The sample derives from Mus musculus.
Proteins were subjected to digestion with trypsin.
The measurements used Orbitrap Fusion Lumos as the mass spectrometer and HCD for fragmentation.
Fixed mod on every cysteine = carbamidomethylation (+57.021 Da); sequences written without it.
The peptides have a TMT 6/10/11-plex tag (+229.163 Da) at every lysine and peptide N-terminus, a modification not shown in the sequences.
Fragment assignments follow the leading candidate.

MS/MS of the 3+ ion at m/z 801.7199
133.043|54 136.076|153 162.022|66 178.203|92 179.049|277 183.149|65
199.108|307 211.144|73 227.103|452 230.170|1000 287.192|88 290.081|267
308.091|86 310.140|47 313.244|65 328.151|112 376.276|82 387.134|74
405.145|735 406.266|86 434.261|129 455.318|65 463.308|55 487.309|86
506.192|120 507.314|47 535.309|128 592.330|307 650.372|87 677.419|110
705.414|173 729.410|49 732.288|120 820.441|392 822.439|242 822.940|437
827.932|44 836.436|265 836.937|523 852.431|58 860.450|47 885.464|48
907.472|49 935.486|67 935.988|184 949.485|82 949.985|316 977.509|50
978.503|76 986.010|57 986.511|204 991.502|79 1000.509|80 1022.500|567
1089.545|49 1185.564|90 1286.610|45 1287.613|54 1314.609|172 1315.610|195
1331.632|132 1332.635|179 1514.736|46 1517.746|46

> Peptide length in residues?
Peptide length = 17 residues.

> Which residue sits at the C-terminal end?
The residue is cysteine (C).

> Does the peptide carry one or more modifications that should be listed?
No modification to report.

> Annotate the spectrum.
179.049 -> y1 +C, 308.091 -> y2 +E, 405.145 -> y3 +P, 506.192 -> y4 +T, 732.288 -> y6 +PE, 1089.545 -> y7 +K, 287.192 -> b1 +G, 434.261 -> b2 +F, 535.309 -> b3 +T, 592.330 -> b4 +G, 705.414 -> b5 +I, 820.441 -> b6 +D, 907.472 -> b7 +S, 1022.500 -> b8 +D, 1185.564 -> b9 +Y, 1314.609 -> b10 +E, 836.436 -> b11(2+) +K, 949.485 -> b13(2+) +PE, 290.081 -> y2-H2O, 387.134 -> y3-H2O, 991.502 -> b14-NH3(2+), 406.266 -> a2, 507.314 -> a3, 677.419 -> a5, 1286.610 -> a10, 199.108 -> int(TP), 227.103 -> int(PE), 310.140 -> int(PET-H2O), 328.151 -> int(PET), 455.318 -> int(KP), 487.309 -> int(EK), 650.372 -> int(YEK), 133.043 -> C(cam) immonium, 136.076 -> Y immonium, 230.170 -> whole tag, 836.937 -> b11(2+) 13C, 1287.613 -> a10 13C, 1315.610 -> b10 13C

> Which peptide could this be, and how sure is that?
GFTGIDSDYEKPETPEC
Confidence: high
Not ruled out: nothing close

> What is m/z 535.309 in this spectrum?
m/z 535.309 is labelled b3, which refers to the first 3 residues (GFT), charge 1+.